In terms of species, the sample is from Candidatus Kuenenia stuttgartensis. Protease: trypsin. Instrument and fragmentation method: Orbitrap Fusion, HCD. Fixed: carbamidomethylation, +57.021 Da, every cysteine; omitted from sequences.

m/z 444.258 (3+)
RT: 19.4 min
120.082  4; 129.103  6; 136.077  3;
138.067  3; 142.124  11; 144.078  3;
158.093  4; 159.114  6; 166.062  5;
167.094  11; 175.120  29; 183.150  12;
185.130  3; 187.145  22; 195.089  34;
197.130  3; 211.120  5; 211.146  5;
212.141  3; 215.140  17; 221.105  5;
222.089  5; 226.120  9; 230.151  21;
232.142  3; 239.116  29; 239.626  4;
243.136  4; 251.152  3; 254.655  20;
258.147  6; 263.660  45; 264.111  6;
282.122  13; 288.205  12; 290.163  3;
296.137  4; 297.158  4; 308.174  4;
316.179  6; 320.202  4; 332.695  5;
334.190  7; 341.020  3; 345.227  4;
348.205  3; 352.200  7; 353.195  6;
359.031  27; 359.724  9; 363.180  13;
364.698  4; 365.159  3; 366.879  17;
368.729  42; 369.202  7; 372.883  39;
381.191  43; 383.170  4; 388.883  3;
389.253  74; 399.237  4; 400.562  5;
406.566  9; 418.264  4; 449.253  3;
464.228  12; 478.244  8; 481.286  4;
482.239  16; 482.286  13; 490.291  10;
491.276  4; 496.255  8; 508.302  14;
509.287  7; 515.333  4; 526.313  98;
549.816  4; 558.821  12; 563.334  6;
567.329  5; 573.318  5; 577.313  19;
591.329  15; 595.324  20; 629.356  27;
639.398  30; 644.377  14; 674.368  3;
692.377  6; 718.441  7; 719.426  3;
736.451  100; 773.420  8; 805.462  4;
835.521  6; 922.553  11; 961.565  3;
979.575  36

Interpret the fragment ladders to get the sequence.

The neutral mass of the precursor (m/z 444.258, 3+) is 1329.752 Da.

The y series is read from the C-terminus and starts from water plus a proton (19.018):
y1 175.120: +156.102 = R
y2 288.205: +113.085 = L/I
y3 389.253: +101.048 = T
y4 526.313: +137.060 = H
y5 639.398: +113.085 = L/I
y6 736.451: +97.053 = P
y7 835.521: +99.070 = V
y8 922.553: +87.032 = S
y9 979.575: +57.022 = G
Whole peptide (MH+) minus the last y ion: 351.18 = a gap, not read here

The b series is read from the N-terminus and starts from a proton (1.007):
b2 215.140: +214.133 = a gap (could be L/I + T, in either order)
b3 352.200: +137.060 = H
b5 496.255: +144.055 = a gap (could be G + S, in either order)
b6 595.324: +99.069 = V
b7 692.377: +97.053 = P
b8 805.462: +113.085 = L/I

The steps fix [gap 214.133]HGSVPLHTLR, where a mass stands for residues that they leave open. L is written for L/I.

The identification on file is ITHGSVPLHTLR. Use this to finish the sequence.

214.133 = IT (calculated 214.132)
Total: 1329.752 Da calculated, 1329.752 Da from the precursor.

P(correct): 99%
Matched peaks: 158.093 = y1-NH3; 167.094 = int. HG-CO; 175.120 = y1; 183.150 = int. PL-CO; 187.145 = a2; 195.089 = int. HG; 197.130 = b2-H2O; 211.120 = int. TH-CO; 211.146 = int. PL; 215.140 = b2; 221.105 = int. TH-H2O; 239.116 = int. TH; 239.626 = b5-H2O++; 251.152 = int. LH; 254.655 = y4-H2O++; 263.660 = y4++; 264.111 = int. HGS-H2O; 282.122 = int. HGS; 288.205 = y2; 296.137 = int. THG; 320.202 = y5++; 334.190 = b3-H2O; 348.205 = int. PLH; 352.200 = b3; 359.724 = y6-H2O++; 368.729 = y6++; 372.883 = y10+++; 381.191 = int. HGSV; 383.170 = int. THGS; 389.253 = y3; 406.566 = y11+++; 418.264 = y7++; 449.253 = int. PLHT; 478.244 = b5-H2O; 481.286 = y9-H2O++; 490.291 = y9++; 496.255 = b5; 508.302 = y4-H2O; 509.287 = y4-NH3; 526.313 = y4; 549.816 = y10-H2O++; 558.821 = y10++; 567.329 = a6; 577.313 = b6-H2O; 595.324 = b6; 639.398 = y5; 674.368 = b7-H2O; 692.377 = b7; 718.441 = y6-H2O; 719.426 = y6-NH3; 736.451 = y6; 805.462 = b8; 835.521 = y7; 922.553 = y8; 961.565 = y9-H2O; 979.575 = y9